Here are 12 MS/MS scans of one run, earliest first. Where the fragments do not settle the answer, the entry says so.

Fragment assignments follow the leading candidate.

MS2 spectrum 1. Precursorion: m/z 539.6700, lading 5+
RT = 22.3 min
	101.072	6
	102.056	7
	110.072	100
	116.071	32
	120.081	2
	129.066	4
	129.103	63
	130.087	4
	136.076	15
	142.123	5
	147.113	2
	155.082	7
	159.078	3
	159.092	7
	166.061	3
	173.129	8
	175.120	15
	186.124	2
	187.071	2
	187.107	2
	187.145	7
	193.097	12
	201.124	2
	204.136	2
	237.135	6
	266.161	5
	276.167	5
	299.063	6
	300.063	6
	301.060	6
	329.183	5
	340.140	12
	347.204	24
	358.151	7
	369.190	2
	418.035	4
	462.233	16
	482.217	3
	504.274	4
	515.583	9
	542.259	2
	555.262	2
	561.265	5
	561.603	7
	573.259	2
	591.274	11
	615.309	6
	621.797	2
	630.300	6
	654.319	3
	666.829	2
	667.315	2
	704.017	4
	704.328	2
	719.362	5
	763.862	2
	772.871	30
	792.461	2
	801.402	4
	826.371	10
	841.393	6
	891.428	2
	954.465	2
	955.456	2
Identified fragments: 175.120 = y1, 276.167 = y2, 347.204 = y3, 462.233 = y4, 591.274 = y5, 719.362 = y6, 891.428 = y8, 666.829 = y12^2+, 772.871 = y14^2+, 515.583 = y14^3+, 841.393 = y15^2+, 561.265 = y15^3+, 955.456 = y17^2+, 704.017 = y19^3+, 358.151 = b3, 573.259 = y5-H2O, 763.862 = y14-H2O^2+, 340.140 = b3-H2O, 193.097 = a2, 159.078 = internal GE-CO, 173.129 = internal SL-CO, 187.071 = internal GE, 187.107 = internal VS, 201.124 = internal SL, 237.135 = internal VH, 266.161 = internal HK, 369.190 = internal PDR, 654.319 = internal PDRVGE, 102.056 = imm(E), 110.072 = imm(H), 136.076 = imm(Y), 561.603 = y15^3+ 13C
Best candidate: GYHKVSLQ[Deamidated]VHPDRVGEGDKEDATR (strong)
Chemical formula: C114H180N36O40 | Backbone bonds with an ion: 13 of 23

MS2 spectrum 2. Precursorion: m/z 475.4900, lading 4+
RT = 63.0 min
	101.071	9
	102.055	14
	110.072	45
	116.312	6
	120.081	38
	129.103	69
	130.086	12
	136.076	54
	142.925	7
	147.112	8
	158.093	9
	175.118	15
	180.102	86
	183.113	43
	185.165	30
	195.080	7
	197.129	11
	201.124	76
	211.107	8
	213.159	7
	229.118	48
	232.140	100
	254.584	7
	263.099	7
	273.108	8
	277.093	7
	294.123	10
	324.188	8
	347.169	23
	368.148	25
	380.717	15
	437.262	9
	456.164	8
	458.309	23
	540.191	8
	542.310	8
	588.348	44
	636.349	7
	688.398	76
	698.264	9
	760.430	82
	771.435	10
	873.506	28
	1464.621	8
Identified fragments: 175.118 = y1, 232.140 = y2, 347.169 = y3, 588.348 = y5, 760.430 = y7, 380.717 = y7^2+, 873.506 = y8, 437.262 = y8^2+, 456.164 = b4, 158.093 = y1-NH3, 542.310 = y10-H2O^2+, 277.093 = b5-H2O^2+, 101.071 = imm(Q), 102.055 = imm(E), 110.072 = imm(H)
Best candidate: GTHC[Carbamidomethyl]N[Deamidated]QVEVIATLKDGR (weak); alternatively GTHC[Carbamidomethyl]NQ[Deamidated]VEVIATLKDGR (very weak); alternatively GTHC[Carbamidomethyl]NQVEVIATLKDGR isolated at M+1 (very weak)

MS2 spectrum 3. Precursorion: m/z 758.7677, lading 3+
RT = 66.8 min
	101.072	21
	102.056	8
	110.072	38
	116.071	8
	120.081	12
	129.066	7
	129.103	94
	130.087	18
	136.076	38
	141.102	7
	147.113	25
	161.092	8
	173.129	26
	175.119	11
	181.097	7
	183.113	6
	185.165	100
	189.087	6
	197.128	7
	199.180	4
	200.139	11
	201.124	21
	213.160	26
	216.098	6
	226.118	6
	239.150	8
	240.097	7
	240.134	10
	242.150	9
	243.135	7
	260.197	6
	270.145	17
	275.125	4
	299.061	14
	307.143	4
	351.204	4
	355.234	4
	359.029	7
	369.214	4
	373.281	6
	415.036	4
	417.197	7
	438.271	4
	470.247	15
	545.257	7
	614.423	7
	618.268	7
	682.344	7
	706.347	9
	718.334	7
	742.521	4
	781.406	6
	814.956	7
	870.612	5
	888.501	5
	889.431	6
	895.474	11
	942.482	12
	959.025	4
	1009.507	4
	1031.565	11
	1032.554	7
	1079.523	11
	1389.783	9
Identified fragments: 147.113 = y1, 260.197 = y2, 373.281 = y3, 614.423 = y5, 742.521 = y6, 870.612 = y7, 1389.783 = y12, 1031.565 = y18^2+, 213.160 = b2, 129.103 = y1-H2O, 130.087 = y1-NH3, 369.214 = b4-H2O, 185.165 = a2, 355.234 = internal LQL, 417.197 = internal SSIE, 101.072 = imm(Q), 102.056 = imm(E)
Best candidate: VISSIEQKTDTSDKKLQLIK (strong)
Chemical formula: C99H176N26O34 | Backbone bonds with an ion: 8 of 19

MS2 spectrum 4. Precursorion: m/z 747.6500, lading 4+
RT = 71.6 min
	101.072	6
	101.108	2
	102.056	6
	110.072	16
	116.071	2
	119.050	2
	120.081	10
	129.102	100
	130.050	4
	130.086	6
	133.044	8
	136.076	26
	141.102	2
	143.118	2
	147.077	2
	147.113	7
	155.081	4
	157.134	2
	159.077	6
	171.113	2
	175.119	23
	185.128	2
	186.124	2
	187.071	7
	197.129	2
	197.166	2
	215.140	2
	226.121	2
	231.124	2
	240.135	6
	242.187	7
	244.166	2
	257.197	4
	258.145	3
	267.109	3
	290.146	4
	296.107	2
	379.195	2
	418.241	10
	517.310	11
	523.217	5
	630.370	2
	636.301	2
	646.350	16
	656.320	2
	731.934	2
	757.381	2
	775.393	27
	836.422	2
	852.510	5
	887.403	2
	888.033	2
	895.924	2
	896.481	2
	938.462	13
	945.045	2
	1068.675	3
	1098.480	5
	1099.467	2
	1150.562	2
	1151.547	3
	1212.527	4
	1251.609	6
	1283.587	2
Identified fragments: 175.119 = y1, 290.146 = y2, 418.241 = y3, 517.310 = y4, 646.350 = y5, 775.393 = y6, 938.462 = y7, 1098.480 = y8, 1212.527 = y9, 896.481 = y22^3+, 187.071 = b2, 1068.675 = b10, 731.934 = b13^2+, 852.510 = b15^2+, 888.033 = b16^2+, 945.045 = b17^2+, 630.370 = b17^3+, 757.381 = y6-H2O, 379.195 = y6-H2O^2+, 887.403 = y14-NH3^2+, 159.077 = a2, 143.118 = internal GI-CO, 157.134 = internal AI-CO, 171.113 = internal GI, 185.128 = internal AI, 197.129 = internal LT-H2O, 215.140 = internal LT, 242.187 = internal IK, 257.197 = internal KK, 267.109 = internal HE, 101.072 = imm(Q), 101.108 = imm(K), 102.056 = imm(E), 110.072 = imm(H), 133.044 = imm(C(cam)), 136.076 = imm(Y)
Best candidate: DAIKKKLTGIKHELQANC[Carbamidomethyl]YEEVKDR isolated at M+1 (strong)
Chemical formula: C129H216N38O41S | Backbone bonds with an ion: 14 of 24

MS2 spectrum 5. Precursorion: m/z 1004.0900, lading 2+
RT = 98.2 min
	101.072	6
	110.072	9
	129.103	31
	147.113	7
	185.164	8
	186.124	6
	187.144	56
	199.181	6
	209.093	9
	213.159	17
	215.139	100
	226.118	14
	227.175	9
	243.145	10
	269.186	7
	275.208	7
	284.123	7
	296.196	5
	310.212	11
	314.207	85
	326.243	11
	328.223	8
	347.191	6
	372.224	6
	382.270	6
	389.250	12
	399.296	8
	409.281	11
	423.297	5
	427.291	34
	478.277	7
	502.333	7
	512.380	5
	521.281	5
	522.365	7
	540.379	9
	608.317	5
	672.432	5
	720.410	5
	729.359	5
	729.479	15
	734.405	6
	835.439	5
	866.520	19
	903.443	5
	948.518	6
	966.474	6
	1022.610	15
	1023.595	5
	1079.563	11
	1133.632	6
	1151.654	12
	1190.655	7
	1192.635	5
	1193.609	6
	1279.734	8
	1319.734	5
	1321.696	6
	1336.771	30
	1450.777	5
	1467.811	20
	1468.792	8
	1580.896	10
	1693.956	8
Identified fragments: 147.113 = y1, 275.208 = y2, 389.250 = y3, 502.333 = y4, 866.520 = y8, 1022.610 = y10, 1151.654 = y11, 1336.771 = y13, 1467.811 = y14, 734.405 = y14^2+, 1580.896 = y15, 215.139 = b2, 314.207 = b3, 427.291 = b4, 540.379 = b5, 129.103 = y1-H2O, 372.224 = y3-NH3, 1133.632 = y11-H2O, 1319.734 = y13-NH3, 1450.777 = y14-NH3, 296.196 = b3-H2O, 409.281 = b4-H2O, 522.365 = b5-H2O, 187.144 = a2, 399.296 = a4, 512.380 = a5, 185.164 = internal LV-CO, 186.124 = internal GK, 199.181 = internal LL-CO, 213.159 = internal LV, 227.175 = internal LL, 243.145 = internal NK, 326.243 = internal LVL, 110.072 = imm(H)
Best candidate: TLVLLMGKEGVHGGLINKK (very strong)
Chemical formula: C90H159N25O24S | Backbone bonds with an ion: 12 of 18

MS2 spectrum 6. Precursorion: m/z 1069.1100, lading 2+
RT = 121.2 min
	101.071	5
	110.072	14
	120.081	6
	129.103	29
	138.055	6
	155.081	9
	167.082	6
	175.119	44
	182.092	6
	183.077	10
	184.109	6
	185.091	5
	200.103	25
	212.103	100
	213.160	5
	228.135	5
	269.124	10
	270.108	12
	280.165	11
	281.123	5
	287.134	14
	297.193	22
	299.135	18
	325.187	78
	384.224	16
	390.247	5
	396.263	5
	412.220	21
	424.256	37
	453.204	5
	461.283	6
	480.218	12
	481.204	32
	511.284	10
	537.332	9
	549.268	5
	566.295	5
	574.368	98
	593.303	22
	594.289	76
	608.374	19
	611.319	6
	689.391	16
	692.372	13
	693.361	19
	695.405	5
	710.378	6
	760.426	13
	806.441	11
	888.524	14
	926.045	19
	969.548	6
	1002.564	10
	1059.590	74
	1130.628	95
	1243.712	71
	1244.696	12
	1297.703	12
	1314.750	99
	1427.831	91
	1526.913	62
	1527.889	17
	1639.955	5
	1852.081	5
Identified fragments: 175.119 = y1, 390.247 = y3, 461.283 = y4, 574.368 = y5, 689.391 = y6, 760.426 = y7, 888.524 = y8, 1002.564 = y9, 1059.590 = y10, 1130.628 = y11, 1243.712 = y12, 1314.750 = y13, 1427.831 = y14, 1526.913 = y15, 926.045 = y18^2+, 969.548 = y19^2+, 200.103 = b2, 287.134 = b3, 611.319 = b6, 710.378 = b7, 1297.703 = y13-NH3, 182.092 = b2-H2O, 183.077 = b2-NH3, 269.124 = b3-H2O, 270.108 = b3-NH3, 480.218 = b5-H2O, 481.204 = b5-NH3, 593.303 = b6-H2O, 594.289 = b6-NH3, 692.372 = b7-H2O, 693.361 = b7-NH3, 806.441 = b8-NH3, 101.071 = a1, 167.082 = internal SP-H2O, 184.109 = internal PN-CO, 185.091 = internal SP, 212.103 = internal PN, 213.160 = internal IV, 228.135 = internal NI, 281.123 = internal SPN-H2O, 299.135 = internal SPN, 325.187 = internal PNI, 412.220 = internal SPNI, 424.256 = internal PNIV, 608.374 = internal PNIVIA
Best candidate: QASPNIVIALAGNKADLASKR (very strong)
Chemical formula: C92H161N29O29 | Backbone bonds with an ion: 16 of 20

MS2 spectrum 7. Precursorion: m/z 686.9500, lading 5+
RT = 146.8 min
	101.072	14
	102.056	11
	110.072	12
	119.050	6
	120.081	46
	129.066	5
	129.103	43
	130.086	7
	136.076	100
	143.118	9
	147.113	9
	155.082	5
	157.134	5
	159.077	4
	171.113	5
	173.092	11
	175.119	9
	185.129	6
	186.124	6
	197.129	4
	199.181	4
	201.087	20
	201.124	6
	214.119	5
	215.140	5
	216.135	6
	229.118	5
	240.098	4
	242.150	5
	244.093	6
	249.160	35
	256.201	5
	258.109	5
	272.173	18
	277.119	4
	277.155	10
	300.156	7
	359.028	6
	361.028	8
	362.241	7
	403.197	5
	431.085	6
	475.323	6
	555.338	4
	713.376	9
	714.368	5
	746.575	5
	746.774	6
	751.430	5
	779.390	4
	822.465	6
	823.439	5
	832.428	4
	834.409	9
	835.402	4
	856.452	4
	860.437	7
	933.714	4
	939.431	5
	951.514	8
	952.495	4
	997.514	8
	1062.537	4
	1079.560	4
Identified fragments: 147.113 = y1, 362.241 = y3, 475.323 = y4, 751.430 = y6, 822.465 = y7, 951.514 = y8, 1079.560 = y9, 277.155 = b2, 823.439 = b16^2+, 129.103 = y1-H2O, 130.086 = y1-NH3, 1062.537 = y9-NH3, 249.160 = a2, 129.066 = internal AG, 143.118 = internal VA-CO, 157.134 = internal LA-CO, 171.113 = internal VA, 173.092 = internal AE-CO, 185.129 = internal LA, 186.124 = internal KG, 201.087 = internal AE, 201.124 = internal IS, 216.135 = internal SK, 229.118 = internal EV, 240.098 = internal QE-H2O, 242.150 = internal VAA, 244.093 = internal DQ, 258.109 = internal QE, 277.119 = internal FE, 300.156 = internal AEV, 101.072 = imm(Q), 102.056 = imm(E), 120.081 = imm(F), 136.076 = imm(Y)
Best candidate: YLAEVAAGDDKKGIVDQSQQAYQEAFEISKK isolated at M+1 (strong)
Chemical formula: C151H237N39O52 | Backbone bonds with an ion: 9 of 30

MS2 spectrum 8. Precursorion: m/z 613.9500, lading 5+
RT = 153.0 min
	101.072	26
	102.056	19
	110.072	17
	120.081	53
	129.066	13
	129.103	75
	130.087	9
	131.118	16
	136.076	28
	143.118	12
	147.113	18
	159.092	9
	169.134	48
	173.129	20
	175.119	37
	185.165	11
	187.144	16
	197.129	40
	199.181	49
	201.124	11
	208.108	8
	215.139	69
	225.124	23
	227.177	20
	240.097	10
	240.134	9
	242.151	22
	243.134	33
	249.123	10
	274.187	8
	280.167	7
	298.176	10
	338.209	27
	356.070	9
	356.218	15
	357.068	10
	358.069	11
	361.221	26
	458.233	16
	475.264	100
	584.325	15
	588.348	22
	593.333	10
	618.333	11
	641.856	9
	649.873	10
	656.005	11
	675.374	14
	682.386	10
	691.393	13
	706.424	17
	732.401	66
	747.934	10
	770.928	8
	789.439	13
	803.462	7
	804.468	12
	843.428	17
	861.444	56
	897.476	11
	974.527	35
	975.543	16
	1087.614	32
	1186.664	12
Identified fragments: 175.119 = y1, 274.187 = y2, 361.221 = y3, 475.264 = y4, 588.348 = y5, 675.374 = y6, 732.401 = y7, 861.444 = y8, 974.527 = y9, 1087.614 = y10, 243.134 = b2, 356.218 = b3, 458.233 = y4-NH3, 843.428 = y8-H2O, 225.124 = b2-H2O, 338.209 = b3-H2O, 102.056 = a1, 215.139 = a2, 169.134 = internal PV-CO, 173.129 = internal VT-CO, 197.129 = internal PV, 199.181 = internal LL-CO, 201.124 = internal VT, 227.177 = internal LL, 242.151 = internal LQ, 280.167 = internal PVT-H2O, 298.176 = internal PVT, 101.072 = imm(Q)
Best candidate: ELLLQPVTISRN[Deamidated]EKEKVLIEGSINSVR (weak); alternatively ELLLQ[Deamidated]PVTISRNEKEKVLIEGSINSVR (very weak); alternatively ELLLQPVTISRNEKEKVLIEGSINSVR isolated at M+1 (very weak)

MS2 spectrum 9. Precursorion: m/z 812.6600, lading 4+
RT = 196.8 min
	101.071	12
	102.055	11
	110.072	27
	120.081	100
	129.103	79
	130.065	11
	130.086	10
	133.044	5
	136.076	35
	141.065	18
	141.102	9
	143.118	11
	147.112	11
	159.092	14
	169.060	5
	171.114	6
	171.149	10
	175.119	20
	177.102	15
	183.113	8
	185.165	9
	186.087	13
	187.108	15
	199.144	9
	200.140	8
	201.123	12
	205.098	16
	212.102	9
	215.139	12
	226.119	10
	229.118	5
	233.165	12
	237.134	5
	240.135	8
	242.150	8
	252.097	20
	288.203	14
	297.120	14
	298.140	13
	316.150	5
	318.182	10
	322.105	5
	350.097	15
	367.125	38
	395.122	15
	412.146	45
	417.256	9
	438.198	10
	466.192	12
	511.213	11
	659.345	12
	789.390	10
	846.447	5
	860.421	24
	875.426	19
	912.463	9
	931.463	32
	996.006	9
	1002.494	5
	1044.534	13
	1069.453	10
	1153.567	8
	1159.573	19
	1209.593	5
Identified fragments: 147.112 = y1, 417.256 = y3, 789.390 = y6, 860.421 = y7, 931.463 = y8, 1044.534 = y9, 1159.573 = y10, 875.426 = y15^2+, 996.006 = y17^2+, 1209.593 = y21^2+, 912.463 = y24^3+, 129.103 = y1-H2O, 130.086 = y1-NH3, 318.182 = internal LGF, 101.071 = imm(Q), 102.055 = imm(E), 120.081 = imm(F)
Best candidate: [Acetyl]-QQDVLGFLEANKIGFEEKDIAANEENRK (strong)
Chemical formula: C141H223N39O49 | Backbone bonds with an ion: 11 of 27

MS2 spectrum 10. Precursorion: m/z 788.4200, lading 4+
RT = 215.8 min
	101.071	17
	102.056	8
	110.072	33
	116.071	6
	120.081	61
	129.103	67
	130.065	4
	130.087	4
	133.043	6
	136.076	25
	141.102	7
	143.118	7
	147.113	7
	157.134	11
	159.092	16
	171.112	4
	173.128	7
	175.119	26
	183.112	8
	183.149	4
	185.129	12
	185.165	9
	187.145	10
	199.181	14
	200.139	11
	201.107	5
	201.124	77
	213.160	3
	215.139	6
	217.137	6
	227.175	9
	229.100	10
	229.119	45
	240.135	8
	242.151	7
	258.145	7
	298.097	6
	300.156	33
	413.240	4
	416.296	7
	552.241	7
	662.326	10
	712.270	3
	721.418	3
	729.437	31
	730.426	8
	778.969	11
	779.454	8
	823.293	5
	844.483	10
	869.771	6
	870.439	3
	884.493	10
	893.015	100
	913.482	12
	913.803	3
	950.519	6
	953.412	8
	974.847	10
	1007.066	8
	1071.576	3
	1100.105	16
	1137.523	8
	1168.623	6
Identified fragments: 175.119 = y1, 416.296 = y3, 729.437 = y13^2+, 778.969 = y14^2+, 844.483 = y15^2+, 893.015 = y16^2+, 950.519 = y17^2+, 1007.066 = y18^2+, 1071.576 = y19^2+, 1100.105 = y20^2+, 1168.623 = y21^2+, 229.119 = b2, 300.156 = b3, 413.240 = b4, 1137.523 = b10, 200.139 = y3-NH3^2+, 884.493 = y16-NH3^2+, 201.124 = a2, 157.134 = internal LA-CO, 185.129 = internal LA, 187.145 = internal LT-CO, 199.181 = internal IL-CO, 201.107 = internal PM-CO, 215.139 = internal LT, 227.175 = internal IL, 229.100 = internal PM, 240.135 = internal EK-H2O, 242.151 = internal LQ, 258.145 = internal EK, 298.097 = internal C[Carbamidomethyl]H, 101.071 = imm(Q), 102.056 = imm(E), 110.072 = imm(H), 120.081 = imm(F), 133.043 = imm(C(cam))
Best candidate: DLAILQC[Carbamidomethyl]HGELDPMVPVRFGALTAEKLR isolated at M+1 (strong)
Chemical formula: C139H229N39O40S2 | Backbone bonds with an ion: 14 of 27

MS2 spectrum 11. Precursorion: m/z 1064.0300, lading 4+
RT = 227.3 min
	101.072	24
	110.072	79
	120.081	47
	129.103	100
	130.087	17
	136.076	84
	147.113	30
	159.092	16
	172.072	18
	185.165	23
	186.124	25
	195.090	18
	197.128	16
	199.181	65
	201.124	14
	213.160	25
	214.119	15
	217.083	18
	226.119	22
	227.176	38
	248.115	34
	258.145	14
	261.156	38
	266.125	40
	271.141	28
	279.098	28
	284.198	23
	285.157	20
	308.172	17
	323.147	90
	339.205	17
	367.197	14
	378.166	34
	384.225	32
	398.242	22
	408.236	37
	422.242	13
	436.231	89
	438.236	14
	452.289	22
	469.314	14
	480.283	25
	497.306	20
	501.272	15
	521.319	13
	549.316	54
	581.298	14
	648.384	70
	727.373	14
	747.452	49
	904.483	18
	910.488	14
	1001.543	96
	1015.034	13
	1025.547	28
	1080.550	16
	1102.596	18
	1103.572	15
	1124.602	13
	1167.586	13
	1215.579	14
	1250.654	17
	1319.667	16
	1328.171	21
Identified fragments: 147.113 = y1, 261.156 = y2, 1080.550 = y9, 1328.171 = y22^2+, 266.125 = b3, 323.147 = b4, 436.231 = b5, 549.316 = b6, 648.384 = b7, 747.452 = b8, 1025.547 = b10, 1124.602 = b11, 129.103 = y1-H2O, 130.087 = y1-NH3, 248.115 = b3-H2O, 101.072 = a2, 408.236 = a5, 521.319 = a6, 185.165 = internal IV-CO, 186.124 = internal NV-CO, 195.090 = internal HG, 199.181 = internal II-CO, 201.124 = internal VT, 213.160 = internal IV, 214.119 = internal NV, 217.083 = internal TD, 227.176 = internal II, 279.098 = internal YD, 284.198 = internal GII, 285.157 = internal ANV, 308.172 = internal HGI, 378.166 = internal VYD, 110.072 = imm(H), 136.076 = imm(Y), 159.092 = imm(W)
Best candidate: GAHGIIVVYDVTDQESYANVKQWLQEIDRYASENVNK isolated at M+1 (strong)
Chemical formula: C188H287N51O62 | Backbone bonds with an ion: 12 of 36

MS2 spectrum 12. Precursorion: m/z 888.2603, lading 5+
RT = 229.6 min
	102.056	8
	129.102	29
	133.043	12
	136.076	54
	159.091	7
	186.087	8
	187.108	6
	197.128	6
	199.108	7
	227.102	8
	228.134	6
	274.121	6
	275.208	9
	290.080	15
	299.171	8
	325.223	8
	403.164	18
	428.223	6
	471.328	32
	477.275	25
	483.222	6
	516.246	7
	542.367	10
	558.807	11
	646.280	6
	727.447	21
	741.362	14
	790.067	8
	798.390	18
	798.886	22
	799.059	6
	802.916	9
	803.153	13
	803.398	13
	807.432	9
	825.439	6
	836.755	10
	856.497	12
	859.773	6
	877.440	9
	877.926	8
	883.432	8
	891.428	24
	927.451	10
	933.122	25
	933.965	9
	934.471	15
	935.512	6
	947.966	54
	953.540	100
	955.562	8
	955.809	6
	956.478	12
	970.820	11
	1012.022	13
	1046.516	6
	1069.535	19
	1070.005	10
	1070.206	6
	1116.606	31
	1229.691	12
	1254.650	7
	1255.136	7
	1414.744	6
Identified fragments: 275.208 = y2, 471.328 = y4, 542.367 = y5, 727.447 = y7, 856.497 = y8, 953.540 = y9, 477.275 = y9^2+, 1116.606 = y10, 558.807 = y10^2+, 1229.691 = y11, 1414.744 = y13, 428.223 = b4, 741.362 = b13^2+, 798.390 = b14^2+, 891.428 = b15^2+, 947.966 = b16^2+, 1012.022 = b17^2+, 1069.535 = b18^2+, 799.059 = b21^3+, 1254.650 = b22^2+, 836.755 = b22^3+, 933.122 = b24^3+, 970.820 = b25^3+, 1046.516 = b27^3+, 1070.206 = b28^3+, 129.102 = y1-H2O, 187.108 = a2, 186.087 = internal NA, 197.128 = internal PV, 199.108 = internal PE-CO, 227.102 = internal PE, 228.134 = internal IN, 274.121 = internal LC[Carbamidomethyl], 290.080 = internal C[Carbamidomethyl]E, 299.171 = internal INA, 325.223 = internal PVK, 403.164 = internal LC[Carbamidomethyl]E, 483.222 = internal PEGQA, 516.246 = internal LC[Carbamidomethyl]EL, 102.056 = imm(E), 133.043 = imm(C(cam)), 136.076 = imm(Y), 159.091 = imm(W), 798.886 = b14^2+ 13C
Best candidate: DVGRPQPGRENFQNWLKDGTVLC[Carbamidomethyl]ELINALYPEGQAPVKK (very strong)
Chemical formula: C197H310N56O59S | Backbone bonds with an ion: 21 of 38

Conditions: Source species: Homo sapiens. Digested with trypsin. How were the ions fragmented? By HCD.